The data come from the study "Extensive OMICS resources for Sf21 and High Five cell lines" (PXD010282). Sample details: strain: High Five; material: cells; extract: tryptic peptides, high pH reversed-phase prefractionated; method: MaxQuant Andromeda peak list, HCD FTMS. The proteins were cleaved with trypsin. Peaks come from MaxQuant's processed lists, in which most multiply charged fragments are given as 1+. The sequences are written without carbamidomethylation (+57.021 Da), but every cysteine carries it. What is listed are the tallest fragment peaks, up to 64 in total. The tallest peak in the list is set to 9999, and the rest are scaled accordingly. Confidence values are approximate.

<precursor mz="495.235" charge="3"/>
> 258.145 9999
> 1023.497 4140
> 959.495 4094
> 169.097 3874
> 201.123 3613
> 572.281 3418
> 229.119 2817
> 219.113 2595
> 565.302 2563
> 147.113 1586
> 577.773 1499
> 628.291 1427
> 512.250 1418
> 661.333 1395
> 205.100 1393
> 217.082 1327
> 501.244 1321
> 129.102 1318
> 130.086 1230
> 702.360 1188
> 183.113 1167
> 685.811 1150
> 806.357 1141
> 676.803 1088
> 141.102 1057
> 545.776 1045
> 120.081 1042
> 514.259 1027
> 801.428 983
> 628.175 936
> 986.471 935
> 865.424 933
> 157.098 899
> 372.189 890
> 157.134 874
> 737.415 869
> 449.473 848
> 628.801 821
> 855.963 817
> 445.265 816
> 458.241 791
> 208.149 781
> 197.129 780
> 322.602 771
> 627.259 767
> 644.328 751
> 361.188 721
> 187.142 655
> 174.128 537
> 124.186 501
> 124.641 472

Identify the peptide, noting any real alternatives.
IDTMGTYHGM[+15.9949]TLK
Match confidence: very high, 99%

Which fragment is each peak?
129.102 y1-H2O
130.086 y1-NH3
147.113 y1
201.123 a2
229.119 b2
512.250 y9++
565.302 y5
577.773 y10++
628.291 y11++
676.803 y12-H2O++
685.811 y12++
702.360 y6
801.428 y7-CH4SO
865.424 y7
959.495 y9-CH4SO
1023.497 y9

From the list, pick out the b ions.
b2.

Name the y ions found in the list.
y1, y5, y6, y7, y9, y10, y11 and y12.

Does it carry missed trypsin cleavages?
None.

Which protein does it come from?
Parafibromin (LOC118262617, A0A9R0EW25, Spodoptera frugiperda), residues 356 to 368; the same sequence is also encoded elsewhere (other genes: 1).